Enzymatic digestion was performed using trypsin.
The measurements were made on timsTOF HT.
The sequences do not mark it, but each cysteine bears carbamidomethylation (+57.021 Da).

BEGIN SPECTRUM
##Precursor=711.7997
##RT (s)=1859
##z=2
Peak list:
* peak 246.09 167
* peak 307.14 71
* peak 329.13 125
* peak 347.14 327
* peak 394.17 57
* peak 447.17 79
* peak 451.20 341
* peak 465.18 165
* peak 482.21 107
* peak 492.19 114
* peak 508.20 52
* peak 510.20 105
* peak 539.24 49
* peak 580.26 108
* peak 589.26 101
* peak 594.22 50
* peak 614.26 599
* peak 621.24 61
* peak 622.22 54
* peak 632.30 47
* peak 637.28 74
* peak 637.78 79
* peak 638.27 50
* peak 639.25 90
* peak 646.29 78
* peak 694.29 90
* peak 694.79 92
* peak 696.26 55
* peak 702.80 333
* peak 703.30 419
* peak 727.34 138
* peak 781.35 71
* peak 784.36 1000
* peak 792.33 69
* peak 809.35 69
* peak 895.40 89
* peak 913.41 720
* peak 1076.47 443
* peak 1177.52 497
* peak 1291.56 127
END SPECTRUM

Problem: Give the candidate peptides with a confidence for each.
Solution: MNTYEGIYGSCK
Certainty: 0.99
Other contenders: none found

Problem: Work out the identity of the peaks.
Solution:
307.14  y2
394.17  y3
451.20  y4
614.26  y5
727.34  y6
784.36  y7
913.41  y8
1076.47  y9
1177.52  y10
589.26  y10(2+)
1291.56  y11
646.29  y11(2+)
246.09  b2
347.14  b3
510.20  b4
639.25  b5
696.26  b6
809.35  b7
895.40  y8-H2O
580.26  y10-H2O(2+)
637.28  y11-H2O(2+)
637.78  y11-NH3(2+)
329.13  b3-H2O
492.19  b4-H2O
621.24  b5-H2O
622.22  b5-NH3
792.33  b7-NH3
482.21  a4
781.35  a7
702.80  parent-H2O(2+)
703.30  parent-NH3(2+)
508.20  internal NTYE

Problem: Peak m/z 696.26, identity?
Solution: Peak at m/z 696.26, assigned b6: the first 6 residues (MNTYEG), charge 1+.

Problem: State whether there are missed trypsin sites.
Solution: No, none.

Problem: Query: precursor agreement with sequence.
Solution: theoretical_mz=711.8050; error=-7.5 ppm.